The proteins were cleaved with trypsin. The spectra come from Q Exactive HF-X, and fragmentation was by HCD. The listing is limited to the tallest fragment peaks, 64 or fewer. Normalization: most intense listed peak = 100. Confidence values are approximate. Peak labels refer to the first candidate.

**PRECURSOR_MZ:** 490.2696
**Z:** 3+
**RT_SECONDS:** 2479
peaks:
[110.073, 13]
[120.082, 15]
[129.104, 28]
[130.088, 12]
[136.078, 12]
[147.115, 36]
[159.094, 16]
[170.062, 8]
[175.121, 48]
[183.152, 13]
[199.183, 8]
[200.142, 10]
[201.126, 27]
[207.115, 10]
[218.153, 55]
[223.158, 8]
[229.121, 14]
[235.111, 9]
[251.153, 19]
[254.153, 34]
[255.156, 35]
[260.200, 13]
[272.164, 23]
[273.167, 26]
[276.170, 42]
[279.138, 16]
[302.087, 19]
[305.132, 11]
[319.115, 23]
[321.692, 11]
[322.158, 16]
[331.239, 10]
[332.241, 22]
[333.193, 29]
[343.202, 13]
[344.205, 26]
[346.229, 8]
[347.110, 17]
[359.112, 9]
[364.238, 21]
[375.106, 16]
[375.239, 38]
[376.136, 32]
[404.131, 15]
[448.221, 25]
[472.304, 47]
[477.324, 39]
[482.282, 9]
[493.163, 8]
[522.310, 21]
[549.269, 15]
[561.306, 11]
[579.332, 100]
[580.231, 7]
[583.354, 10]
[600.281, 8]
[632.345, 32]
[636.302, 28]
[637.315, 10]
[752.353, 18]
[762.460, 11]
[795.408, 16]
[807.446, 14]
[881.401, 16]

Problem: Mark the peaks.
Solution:
* 175.121 = y1
* 276.170 = y2
* 333.193 = y3
* 448.221 = y4
* 549.269 = y5
* 636.302 = y6
* 251.153 = b2
* 364.238 = b3
* 477.324 = b4
* 762.460 = b7
* 346.229 = b3-18
* 223.158 = a2
* 110.073 = immonium H

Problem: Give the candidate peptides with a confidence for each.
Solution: HLIIIDGASTDGTR
Estimated confidence: 0.99
Alternatives: none close

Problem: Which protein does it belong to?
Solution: Glycosyltransferase family 2 protein (KII88_01065, A0AB35FWV7, Leuconostoc gelidum), residues 36 to 49; number of other genes with the same peptide: 2.

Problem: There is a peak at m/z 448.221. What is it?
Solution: m/z 448.221: y4, the last 4 residues (DGTR), charge 1+.

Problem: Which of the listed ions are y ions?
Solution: y1, y2, y3, y4, y5 and y6.

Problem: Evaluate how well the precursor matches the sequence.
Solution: The calculated m/z is 490.2633, so the error is +12.8 ppm.